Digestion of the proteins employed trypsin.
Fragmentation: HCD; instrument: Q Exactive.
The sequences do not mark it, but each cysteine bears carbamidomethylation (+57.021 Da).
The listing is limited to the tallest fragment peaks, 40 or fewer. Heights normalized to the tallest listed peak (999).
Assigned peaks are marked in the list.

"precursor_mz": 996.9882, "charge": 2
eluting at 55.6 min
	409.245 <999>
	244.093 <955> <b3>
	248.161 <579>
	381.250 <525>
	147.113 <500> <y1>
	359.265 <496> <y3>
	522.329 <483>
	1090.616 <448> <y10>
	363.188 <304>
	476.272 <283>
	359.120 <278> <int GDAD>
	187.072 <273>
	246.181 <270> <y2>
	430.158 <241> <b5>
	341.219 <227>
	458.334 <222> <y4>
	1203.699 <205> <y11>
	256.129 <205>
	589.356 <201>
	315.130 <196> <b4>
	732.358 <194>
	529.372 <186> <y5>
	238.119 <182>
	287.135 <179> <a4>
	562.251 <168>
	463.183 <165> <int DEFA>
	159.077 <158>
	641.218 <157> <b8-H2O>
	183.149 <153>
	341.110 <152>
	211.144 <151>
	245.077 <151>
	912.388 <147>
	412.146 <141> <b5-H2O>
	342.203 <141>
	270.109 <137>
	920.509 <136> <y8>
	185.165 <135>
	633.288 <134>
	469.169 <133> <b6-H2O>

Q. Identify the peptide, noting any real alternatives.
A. {"AGDADGDGMIGIDEFAVLVK": "99%"}

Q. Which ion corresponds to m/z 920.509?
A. It is y8 at m/z 920.509: the last 8 residues (DEFAVLVK), charge 1+.

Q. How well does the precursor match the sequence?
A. The calculated m/z is 996.9828, so the error is +5.4 ppm.